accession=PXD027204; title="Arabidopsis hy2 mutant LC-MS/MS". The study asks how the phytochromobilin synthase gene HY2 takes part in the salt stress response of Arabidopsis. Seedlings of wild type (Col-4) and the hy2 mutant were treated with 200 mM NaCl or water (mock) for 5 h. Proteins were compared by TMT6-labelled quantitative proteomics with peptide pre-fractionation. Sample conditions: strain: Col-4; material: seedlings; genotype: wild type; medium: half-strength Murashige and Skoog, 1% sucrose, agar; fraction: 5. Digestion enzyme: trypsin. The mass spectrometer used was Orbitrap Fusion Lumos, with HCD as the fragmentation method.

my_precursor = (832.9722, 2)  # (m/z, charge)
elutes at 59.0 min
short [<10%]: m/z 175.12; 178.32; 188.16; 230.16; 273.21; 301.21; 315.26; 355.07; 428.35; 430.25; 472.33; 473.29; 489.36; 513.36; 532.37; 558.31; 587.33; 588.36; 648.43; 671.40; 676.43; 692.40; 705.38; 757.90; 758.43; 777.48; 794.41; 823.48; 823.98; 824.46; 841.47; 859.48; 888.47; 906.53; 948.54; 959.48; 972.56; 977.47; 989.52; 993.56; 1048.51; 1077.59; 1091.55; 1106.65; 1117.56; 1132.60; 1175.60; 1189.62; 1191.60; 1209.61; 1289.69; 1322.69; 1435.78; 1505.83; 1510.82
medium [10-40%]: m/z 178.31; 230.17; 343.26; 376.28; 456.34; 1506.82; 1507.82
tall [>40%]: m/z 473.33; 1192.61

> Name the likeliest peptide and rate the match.
[+229.1629]-LIGYTGNEDPK[+229.1629] (prob. 0.99)

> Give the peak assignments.
473.33 → y2
1192.61 → b9
230.17 → whole tag
376.28 → y1
343.26 → b1
456.34 → b2
513.36 → b3
1209.61 → y9
676.43 → b4
315.26 → a1
823.98 → p-H2O^2+
1077.59 → b8
1322.69 → y10
1191.60 → y9-H2O
824.46 → p-NH3^2+
777.48 → b5
648.43 → a4
948.54 → b7
1175.60 → b9-NH3
989.52 → y7
888.47 → y6
588.36 → y3
428.35 → a2

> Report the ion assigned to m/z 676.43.
The m/z 676.43 peak is b4, meaning the first 4 residues (LIGY), charge 1+.

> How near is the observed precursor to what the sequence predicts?
Error in ppm: +6.7 (calculated m/z 832.9666).